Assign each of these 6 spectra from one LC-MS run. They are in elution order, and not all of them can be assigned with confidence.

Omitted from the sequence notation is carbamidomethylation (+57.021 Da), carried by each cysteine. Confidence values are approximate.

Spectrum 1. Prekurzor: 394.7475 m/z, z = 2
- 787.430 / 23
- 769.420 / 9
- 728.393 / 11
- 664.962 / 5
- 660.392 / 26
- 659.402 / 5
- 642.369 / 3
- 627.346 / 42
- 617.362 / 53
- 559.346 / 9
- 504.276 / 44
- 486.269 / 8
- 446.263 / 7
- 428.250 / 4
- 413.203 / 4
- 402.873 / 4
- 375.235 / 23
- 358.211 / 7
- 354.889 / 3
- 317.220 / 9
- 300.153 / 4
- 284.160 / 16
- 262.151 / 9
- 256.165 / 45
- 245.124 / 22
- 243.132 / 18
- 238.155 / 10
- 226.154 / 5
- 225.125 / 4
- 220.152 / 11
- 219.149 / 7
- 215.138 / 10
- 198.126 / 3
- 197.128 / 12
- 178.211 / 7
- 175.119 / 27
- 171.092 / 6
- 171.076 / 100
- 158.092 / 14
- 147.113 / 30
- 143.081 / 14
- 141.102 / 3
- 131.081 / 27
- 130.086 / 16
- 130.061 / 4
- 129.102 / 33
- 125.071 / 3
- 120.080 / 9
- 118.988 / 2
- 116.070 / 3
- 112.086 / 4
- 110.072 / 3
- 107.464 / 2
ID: KTIEGLK
Confidence: 70%
Runners-up: KTLEGLK (confidence 15%)
Peak assignments under the best match:
- 147.113: y1
- 317.220: y3
- 446.263: y4
- 559.346: y5
- 660.392: y6
- 129.102: y1-18
- 130.086: y1-17
- 428.250: y4-18

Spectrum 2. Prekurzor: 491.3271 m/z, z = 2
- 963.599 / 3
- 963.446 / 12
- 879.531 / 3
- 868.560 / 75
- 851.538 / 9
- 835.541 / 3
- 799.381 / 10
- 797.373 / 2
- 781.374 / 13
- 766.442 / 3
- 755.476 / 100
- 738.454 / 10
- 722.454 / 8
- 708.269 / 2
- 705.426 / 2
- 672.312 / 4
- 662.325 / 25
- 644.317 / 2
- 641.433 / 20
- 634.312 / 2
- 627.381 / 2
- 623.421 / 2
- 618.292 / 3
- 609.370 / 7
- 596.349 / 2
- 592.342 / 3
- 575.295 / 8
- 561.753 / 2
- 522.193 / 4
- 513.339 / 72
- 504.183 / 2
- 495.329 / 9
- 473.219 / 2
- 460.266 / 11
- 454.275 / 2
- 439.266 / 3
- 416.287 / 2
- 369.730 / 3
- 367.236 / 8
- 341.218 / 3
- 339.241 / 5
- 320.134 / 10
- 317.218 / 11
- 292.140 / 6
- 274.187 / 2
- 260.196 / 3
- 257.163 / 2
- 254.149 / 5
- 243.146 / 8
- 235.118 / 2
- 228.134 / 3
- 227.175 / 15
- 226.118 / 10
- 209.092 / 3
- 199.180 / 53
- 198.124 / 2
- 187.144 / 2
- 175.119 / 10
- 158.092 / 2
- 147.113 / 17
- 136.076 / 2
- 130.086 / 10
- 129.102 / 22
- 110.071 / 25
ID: ILNKPVGLK
Confidence: 99%
Peak assignments:
- 147.113: y1
- 260.196: y2
- 317.218: y3
- 416.287: y4
- 513.339: y5
- 641.433: y6
- 755.476: y7
- 868.560: y8
- 227.175: b2
- 341.218: b3
- 722.454: b7
- 835.541: b8
- 129.102: y1-18
- 130.086: y1-17
- 738.454: y7-17
- 369.730: y7-17^2+
- 851.538: y8-17
- 705.426: b7-17
- 199.180: a2
- 228.134: LN internal
- 243.146: NK internal
- 254.149: PVG internal
- 367.236: PVGL internal
- 439.266: NKPV internal

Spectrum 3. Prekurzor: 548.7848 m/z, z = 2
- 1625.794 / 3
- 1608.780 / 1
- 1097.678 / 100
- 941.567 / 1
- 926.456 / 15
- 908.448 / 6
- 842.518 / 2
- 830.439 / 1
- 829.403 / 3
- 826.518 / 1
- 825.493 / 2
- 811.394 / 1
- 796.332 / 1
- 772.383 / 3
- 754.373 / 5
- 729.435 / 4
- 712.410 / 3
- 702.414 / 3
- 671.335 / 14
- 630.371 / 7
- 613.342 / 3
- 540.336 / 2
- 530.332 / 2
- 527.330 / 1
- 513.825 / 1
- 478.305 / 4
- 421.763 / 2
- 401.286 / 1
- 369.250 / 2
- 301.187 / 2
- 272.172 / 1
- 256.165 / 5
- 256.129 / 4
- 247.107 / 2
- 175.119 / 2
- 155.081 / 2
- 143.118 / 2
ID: GLPGTPGTDGPK
Confidence: 90%
Peak assignments:
- 301.187: y3
- 671.335: y7
- 772.383: y8
- 829.403: y9
- 926.456: y10
- 754.373: y8-18
- 811.394: y9-18
- 908.448: y10-18
- 143.118: a2
- 256.129: PGT internal

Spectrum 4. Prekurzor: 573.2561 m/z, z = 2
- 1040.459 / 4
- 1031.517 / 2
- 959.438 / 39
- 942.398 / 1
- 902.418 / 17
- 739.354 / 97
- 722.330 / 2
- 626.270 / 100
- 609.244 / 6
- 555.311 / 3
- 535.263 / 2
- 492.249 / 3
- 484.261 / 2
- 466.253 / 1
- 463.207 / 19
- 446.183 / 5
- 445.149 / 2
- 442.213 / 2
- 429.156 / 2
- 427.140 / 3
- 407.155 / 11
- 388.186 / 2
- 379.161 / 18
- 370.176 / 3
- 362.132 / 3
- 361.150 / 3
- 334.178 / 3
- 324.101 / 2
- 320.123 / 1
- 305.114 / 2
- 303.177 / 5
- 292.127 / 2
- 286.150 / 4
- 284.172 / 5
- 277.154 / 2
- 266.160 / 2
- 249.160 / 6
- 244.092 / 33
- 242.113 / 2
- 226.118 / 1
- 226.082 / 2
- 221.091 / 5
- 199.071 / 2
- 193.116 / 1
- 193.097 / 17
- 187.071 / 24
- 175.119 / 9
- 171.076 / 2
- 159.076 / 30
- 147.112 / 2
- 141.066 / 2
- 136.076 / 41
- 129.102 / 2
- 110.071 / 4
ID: DAGYIYCQR
Confidence: 99%
Peak assignments:
- 175.119: y1
- 303.177: y2
- 463.207: y3
- 626.270: y4
- 739.354: y5
- 902.418: y6
- 959.438: y7
- 187.071: b2
- 244.092: b3
- 407.155: b4
- 286.150: y2-17
- 446.183: y3-17
- 609.244: y4-17
- 722.330: y5-17
- 226.082: b3-18
- 159.076: a2
- 379.161: a4
- 193.097: GY-28 internal
- 221.091: GY internal
- 249.160: YI-28 internal
- 277.154: YI internal
- 292.127: AGY internal
- 324.101: YC internal
- 334.178: GYI internal
- 136.076: imm Y

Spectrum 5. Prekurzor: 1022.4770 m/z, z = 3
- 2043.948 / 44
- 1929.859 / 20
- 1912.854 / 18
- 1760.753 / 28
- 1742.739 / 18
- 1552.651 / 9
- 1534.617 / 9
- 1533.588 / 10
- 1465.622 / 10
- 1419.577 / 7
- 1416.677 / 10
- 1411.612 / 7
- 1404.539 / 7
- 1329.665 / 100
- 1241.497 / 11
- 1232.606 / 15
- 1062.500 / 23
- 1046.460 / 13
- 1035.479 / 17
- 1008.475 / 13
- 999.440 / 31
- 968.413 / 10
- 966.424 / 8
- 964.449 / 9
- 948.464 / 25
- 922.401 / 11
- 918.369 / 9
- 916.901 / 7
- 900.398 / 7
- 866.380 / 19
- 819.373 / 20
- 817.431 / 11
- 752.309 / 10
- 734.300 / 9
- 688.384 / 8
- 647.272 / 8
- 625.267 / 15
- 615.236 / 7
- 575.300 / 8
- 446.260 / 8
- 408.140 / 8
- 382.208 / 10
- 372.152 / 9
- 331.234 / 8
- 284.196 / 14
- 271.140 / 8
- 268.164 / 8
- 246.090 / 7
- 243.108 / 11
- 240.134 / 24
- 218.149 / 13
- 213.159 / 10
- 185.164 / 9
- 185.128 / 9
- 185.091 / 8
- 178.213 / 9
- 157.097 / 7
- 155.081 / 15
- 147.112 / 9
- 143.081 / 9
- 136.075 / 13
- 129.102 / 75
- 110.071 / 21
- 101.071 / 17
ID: AAQQGEPHPEFSADSPSPGLNMELEDIAK
Confidence: 99%
Peak assignments:
- 147.112: y1
- 218.149: y2
- 331.234: y3
- 446.260: y4
- 575.300: y5
- 688.384: y6
- 817.431: y7
- 948.464: y8
- 1062.500: y9
- 1232.606: y11
- 1329.665: y12
- 1416.677: y13
- 143.081: b2
- 271.140: b3
- 819.373: b8
- 1465.622: b14
- 1552.651: b15
- 129.102: y1-18
- 268.164: PGL internal
- 382.208: PGLN internal
- 101.071: imm Q
- 110.071: imm H

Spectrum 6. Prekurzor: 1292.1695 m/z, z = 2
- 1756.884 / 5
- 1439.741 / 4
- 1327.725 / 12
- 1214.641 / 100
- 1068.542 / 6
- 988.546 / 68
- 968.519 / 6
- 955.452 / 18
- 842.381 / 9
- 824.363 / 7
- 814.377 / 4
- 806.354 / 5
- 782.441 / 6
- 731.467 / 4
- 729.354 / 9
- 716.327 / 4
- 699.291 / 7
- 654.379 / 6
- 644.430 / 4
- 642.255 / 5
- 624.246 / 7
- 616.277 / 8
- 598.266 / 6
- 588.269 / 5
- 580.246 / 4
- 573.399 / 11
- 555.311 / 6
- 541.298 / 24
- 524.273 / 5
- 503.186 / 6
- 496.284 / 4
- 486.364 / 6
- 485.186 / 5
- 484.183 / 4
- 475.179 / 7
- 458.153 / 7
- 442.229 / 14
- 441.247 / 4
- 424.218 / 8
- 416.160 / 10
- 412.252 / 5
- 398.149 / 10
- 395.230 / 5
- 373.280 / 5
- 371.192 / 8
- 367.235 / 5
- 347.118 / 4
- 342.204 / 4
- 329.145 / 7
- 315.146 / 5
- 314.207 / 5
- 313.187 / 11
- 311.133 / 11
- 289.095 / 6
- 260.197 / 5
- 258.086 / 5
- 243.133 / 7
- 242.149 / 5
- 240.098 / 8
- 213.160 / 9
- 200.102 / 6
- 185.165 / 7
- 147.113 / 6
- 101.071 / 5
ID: VLEQALQWCQLPEPCSASLLLK
Confidence: 99%
Peak assignments:
- 147.113: y1
- 260.197: y2
- 373.280: y3
- 486.364: y4
- 573.399: y5
- 644.430: y6
- 731.467: y7
- 988.546: y9
- 1214.641: y11
- 1327.725: y12
- 213.160: b2
- 342.204: b3
- 541.298: b5
- 654.379: b6
- 782.441: b7
- 968.519: b8
- 524.273: b5-17
- 185.165: a2
- 314.207: a3
- 200.102: QA internal
- 242.149: LQ internal
- 243.133: LE internal
- 289.095: CQ internal
- 311.133: EQA-18 internal
- 313.187: QAL internal
- 315.146: QW internal
- 329.145: EQA internal
- 347.118: WC internal
- 371.192: LEQ internal
- 416.160: PCSA internal
- 441.247: QALQ internal
- 442.229: LEQA internal
- 475.179: QWC internal
- 484.183: PEPC internal
- 616.277: PCSASL internal
- 642.255: PEPCSA internal
- 101.071: imm Q

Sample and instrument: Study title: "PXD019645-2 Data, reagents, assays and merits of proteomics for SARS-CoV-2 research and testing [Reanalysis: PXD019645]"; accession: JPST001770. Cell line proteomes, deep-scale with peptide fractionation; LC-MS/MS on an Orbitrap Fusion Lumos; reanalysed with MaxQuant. The proteins underwent trypsin digestion. Spectra from Orbitrap Fusion Lumos.